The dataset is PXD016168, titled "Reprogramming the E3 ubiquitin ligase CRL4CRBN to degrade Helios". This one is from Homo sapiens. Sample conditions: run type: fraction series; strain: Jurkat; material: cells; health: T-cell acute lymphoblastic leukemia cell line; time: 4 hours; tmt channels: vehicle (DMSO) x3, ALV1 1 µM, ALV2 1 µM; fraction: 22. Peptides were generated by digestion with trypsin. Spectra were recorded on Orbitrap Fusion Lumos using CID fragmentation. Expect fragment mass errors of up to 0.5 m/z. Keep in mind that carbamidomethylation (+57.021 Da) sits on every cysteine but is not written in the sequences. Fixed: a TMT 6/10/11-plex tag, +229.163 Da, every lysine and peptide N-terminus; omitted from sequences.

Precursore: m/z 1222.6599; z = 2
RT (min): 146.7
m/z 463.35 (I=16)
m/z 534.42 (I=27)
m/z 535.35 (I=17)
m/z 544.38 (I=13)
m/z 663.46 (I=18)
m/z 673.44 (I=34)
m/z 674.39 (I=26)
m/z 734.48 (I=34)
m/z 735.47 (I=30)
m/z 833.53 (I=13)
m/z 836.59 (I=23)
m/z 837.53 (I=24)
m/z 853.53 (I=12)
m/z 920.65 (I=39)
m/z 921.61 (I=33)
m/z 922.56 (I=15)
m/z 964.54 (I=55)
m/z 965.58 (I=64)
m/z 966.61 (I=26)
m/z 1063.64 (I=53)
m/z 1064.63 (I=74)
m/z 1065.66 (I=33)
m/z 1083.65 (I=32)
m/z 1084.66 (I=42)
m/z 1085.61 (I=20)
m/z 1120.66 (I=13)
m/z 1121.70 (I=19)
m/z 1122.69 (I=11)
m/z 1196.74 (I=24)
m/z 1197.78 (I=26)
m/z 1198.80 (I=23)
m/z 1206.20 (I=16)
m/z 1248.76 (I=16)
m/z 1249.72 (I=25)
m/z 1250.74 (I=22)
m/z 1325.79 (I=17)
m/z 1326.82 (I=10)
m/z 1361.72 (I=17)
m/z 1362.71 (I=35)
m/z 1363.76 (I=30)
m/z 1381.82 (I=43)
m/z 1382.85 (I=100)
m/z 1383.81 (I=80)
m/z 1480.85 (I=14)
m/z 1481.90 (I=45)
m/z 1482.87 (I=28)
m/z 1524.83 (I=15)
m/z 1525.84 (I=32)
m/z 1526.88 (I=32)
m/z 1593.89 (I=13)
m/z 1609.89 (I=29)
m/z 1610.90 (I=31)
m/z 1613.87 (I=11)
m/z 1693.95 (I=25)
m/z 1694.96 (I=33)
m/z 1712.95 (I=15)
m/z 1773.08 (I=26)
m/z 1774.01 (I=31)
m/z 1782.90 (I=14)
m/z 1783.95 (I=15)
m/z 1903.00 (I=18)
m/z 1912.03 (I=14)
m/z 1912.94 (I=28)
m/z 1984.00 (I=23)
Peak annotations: y2 +SK 463.35, y3 +A 534.42, y4 +E 663.46, y5 +A 734.48, y6 +V 833.53, y7 +S 920.65, y8 +Y 1083.65, y9 +L 1196.74, y11 +GQ 1381.82, y12 +V 1480.85, y17++ 1064.63, b3 +SVQ 544.38, b4 +E 673.44, b5 +Y 836.59, b6 +Q 964.54, b7 +V 1063.64, b8 +G 1120.66, b9 +Q 1248.76, b10 +L 1361.72, b11 +Y 1524.83, b12-H2O 1593.89, b13-NH3 1693.95
Top hit: SVQEYQVGQLYSVAEASK (99%)
Modified residues: only the fixed ones | Chemical formula: C103[13C]8H176N24[15N]2O35 | Backbone bonds with an ion: 15 of 17 | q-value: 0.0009 | Precursor neutral mass: 2443.305 Da